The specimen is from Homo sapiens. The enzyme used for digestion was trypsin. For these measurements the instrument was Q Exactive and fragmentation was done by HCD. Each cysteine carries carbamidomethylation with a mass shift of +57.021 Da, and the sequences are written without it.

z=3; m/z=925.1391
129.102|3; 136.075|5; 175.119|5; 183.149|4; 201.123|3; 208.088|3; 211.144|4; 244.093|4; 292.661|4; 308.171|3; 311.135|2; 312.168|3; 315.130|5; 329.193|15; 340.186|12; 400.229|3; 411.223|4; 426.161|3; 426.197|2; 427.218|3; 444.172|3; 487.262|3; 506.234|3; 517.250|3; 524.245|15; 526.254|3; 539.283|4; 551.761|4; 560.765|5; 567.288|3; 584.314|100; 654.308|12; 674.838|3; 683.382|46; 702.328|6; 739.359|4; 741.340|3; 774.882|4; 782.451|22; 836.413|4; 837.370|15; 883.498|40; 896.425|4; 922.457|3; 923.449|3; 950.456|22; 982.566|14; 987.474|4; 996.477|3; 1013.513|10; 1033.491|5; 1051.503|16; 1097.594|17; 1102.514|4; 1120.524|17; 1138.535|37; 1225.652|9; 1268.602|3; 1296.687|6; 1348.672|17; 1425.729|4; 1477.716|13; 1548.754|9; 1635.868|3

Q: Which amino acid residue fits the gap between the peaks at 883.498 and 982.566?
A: The gap amounts to 99.068; the matching residue is valine (V) at residue mass 99.068.

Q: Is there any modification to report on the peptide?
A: Yes, this peptide carries deamidation on Q14.

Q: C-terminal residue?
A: The residue is arginine (R).

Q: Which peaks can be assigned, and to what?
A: 175.119 (y(1) +R), 329.193 (y(3) +PG), 400.229 (y(4) +A), 487.262 (y(5) +S), 584.314 (y(6) +P), 292.661 (y(6) 2+), 683.382 (y(7) +V), 782.451 (y(8) +V), 883.498 (y(9) +T), 982.566 (y(10) +V), 1097.594 (y(11) +D), 1225.652 (y(12) +Q), 1296.687 (y(13) +A), 1425.729 (y(14) +Q(+0.98)), 1635.868 (y(16) +PI), 308.171 (b(3) +HGL), 524.245 (b(5) +SE), 837.370 (b(8) +PSE), 950.456 (b(9) +I), 1051.503 (b(10) +T), 526.254 (b(10) 2+), 1138.535 (b(11) +S), 1348.672 (b(13) +PI), 674.838 (b(13) 2+), 1477.716 (b(14) +Q(+0.98)), 739.359 (b(14) 2+), 1548.754 (b(15) +A), 774.882 (b(15) 2+), 896.425 (b(17) 2+ +QD), 996.477 (b(19) 2+ +VT), 312.168 (y(3)-NH3), 567.288 (y(6)-NH3), 506.234 (b(5)-H2O), 1033.491 (b(10)-H2O), 517.250 (b(10)-H2O 2+), 1120.524 (b(11)-H2O), 560.765 (b(11)-H2O 2+), 987.474 (b(19)-H2O 2+), 922.457 (a(9)), 183.149 (int(PI-CO)), 201.123 (int(LS)), 211.144 (int(PI)), 244.093 (int(QD)), 315.130 (int(AQD)), 340.186 (int(PIQ(+0.98))), 411.223 (int(PIQ(+0.98)A)), 427.218 (int(LSEP)), 444.172 (int(Q(+0.98)AQD)), 539.283 (int(PIQ(+0.98)AQ)), 654.308 (int(PIQ(+0.98)AQD))

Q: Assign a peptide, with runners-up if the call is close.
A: HGLSEPSEITSPIQ(+0.98)AQDVTVVPSAPGR, very high

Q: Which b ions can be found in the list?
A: b3, b5, b8, b9, b10, b11, b13, b14, b15, b17 and b19.

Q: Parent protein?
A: Myomesin-2 (MYOM2, P54296), residues 591 to 617.

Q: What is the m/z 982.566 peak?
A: It is y(10) at m/z 982.566: the last 10 residues (VTVVPSAPGR), charge 1+.